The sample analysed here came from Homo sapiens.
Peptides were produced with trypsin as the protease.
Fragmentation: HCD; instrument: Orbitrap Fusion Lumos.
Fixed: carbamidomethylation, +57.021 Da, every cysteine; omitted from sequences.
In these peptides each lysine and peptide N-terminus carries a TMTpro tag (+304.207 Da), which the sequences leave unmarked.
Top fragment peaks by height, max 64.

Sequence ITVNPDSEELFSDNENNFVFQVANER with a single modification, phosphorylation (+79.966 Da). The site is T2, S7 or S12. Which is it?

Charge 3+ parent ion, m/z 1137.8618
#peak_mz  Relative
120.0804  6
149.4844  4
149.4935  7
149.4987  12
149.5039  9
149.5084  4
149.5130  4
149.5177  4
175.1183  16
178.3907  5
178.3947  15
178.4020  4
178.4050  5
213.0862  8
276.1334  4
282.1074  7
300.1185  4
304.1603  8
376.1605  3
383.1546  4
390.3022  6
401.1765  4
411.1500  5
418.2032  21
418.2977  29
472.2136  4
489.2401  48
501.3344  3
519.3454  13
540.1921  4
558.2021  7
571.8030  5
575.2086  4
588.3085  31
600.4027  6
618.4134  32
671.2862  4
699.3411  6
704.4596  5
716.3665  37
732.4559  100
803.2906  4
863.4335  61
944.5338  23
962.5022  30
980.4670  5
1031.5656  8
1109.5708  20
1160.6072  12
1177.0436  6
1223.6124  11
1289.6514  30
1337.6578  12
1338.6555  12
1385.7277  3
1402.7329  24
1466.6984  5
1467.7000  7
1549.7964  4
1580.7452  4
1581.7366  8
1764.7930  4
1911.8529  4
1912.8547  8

ITVNPDSEELFS(ph)DNENNFVFQVANER, with S12 as the site. The signal assigned to b8 at 1160.6072, b9 at 1289.6514 and b10 at 1402.7329 is compatible with S12 and not with S7. Supporting ion data: b3 at 618.4134, b4 at 732.4559 and b9 at 1289.6514. Fit: S12, not T2.

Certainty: 99%
Peak labels:
m/z 120.0804: immonium F
m/z 175.1183: y1
m/z 213.0862: PD internal
m/z 276.1334: FQ internal
m/z 282.1074: PDS-18 internal
m/z 300.1185: PDS internal
m/z 304.1603: y2
m/z 376.1605: NNF internal
m/z 390.3022: a1
m/z 401.1765: y3-17
m/z 418.2032: y3
m/z 418.2977: b1
m/z 472.2136: y4-17
m/z 489.2401: y4
m/z 501.3344: b2-18
m/z 519.3454: b2
m/z 558.2021: PDSEE internal
m/z 588.3085: y5
m/z 600.4027: b3-18
m/z 618.4134: b3
m/z 671.2862: PDSEEL internal
m/z 699.3411: y6-17
m/z 704.4596: a4
m/z 716.3665: y6
m/z 732.4559: b4
m/z 863.4335: y7
m/z 944.5338: b6
m/z 962.5022: y8
m/z 1031.5656: b7
m/z 1109.5708: y9
m/z 1160.6072: b8
m/z 1223.6124: y10
m/z 1289.6514: b9
m/z 1337.6578: y11
m/z 1338.6555: y11 isotope
m/z 1402.7329: b10
m/z 1466.6984: y12
m/z 1467.7000: y12 isotope
m/z 1549.7964: b11
m/z 1580.7452: y13
m/z 1581.7366: y13 isotope
m/z 1764.7930: y15-98
m/z 1911.8529: y16-98
m/z 1912.8547: y16-98 isotope